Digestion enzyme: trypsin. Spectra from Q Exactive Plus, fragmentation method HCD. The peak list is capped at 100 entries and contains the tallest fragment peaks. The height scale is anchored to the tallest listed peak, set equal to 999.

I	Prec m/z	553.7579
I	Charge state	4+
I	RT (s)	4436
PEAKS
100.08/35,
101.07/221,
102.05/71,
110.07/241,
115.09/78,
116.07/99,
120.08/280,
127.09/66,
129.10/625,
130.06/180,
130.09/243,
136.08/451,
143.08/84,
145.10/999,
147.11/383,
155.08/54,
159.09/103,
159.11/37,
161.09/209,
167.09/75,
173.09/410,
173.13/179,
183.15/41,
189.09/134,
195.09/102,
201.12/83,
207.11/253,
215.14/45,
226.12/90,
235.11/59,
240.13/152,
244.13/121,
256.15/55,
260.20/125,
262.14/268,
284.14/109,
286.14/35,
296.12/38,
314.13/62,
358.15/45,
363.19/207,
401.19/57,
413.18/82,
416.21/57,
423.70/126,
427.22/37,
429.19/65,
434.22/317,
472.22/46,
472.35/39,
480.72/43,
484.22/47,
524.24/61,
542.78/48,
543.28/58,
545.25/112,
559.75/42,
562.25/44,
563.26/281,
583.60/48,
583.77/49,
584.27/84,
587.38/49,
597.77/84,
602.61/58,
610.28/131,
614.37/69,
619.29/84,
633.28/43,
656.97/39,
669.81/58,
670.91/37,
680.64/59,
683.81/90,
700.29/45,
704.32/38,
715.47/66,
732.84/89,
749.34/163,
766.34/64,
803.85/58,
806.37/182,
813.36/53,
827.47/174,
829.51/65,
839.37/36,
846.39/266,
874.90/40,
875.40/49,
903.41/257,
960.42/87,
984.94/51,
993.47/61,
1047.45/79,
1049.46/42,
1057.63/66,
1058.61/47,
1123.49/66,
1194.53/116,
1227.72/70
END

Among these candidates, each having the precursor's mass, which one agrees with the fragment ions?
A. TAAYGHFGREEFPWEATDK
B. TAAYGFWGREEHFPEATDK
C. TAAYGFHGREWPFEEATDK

Candidate A, TAAYGHFGREEFPWEATDK. Matching the b and y ions to the spectrum gives 22 for A, 15 for B and 17 for C.

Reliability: very strong
Marked peaks:
imm(E)	102.05
imm(H)	110.07
int. AA-CO	115.09
imm(F)	120.08
y1-H2O	129.10
y1-NH3	130.09
imm(Y)	136.08
int. AA	143.08
a2	145.10
y1	147.11
b2-H2O	155.08
imm(W)	159.09
int. GH-CO	167.09
b2	173.09
int. GH	195.09
int. AY-CO	207.11
b3-H2O	226.12
int. AY	235.11
b3	244.13
int. PW-CO	256.15
y2	262.14
int. PW	284.14
int. YGH	358.15
y3	363.19
int. PWE	413.18
y4-H2O	416.21
y7++	423.70
int. AYGH	429.19
y4	434.22
b9-H2O++	472.22
int. PWEA	484.22
y5-H2O	545.25
y5	563.26
y14+++	583.60
y15+++	602.61
b11++	610.28
y16+++	656.97
y17+++	680.64
b12++	683.81
int. PWEATD	700.29
y12++	732.84
y6	749.34
y13++	806.37
y7	846.39
y14++	874.90
y14++ isotope	875.40
y15++	903.41
y16++	984.94
y8	993.47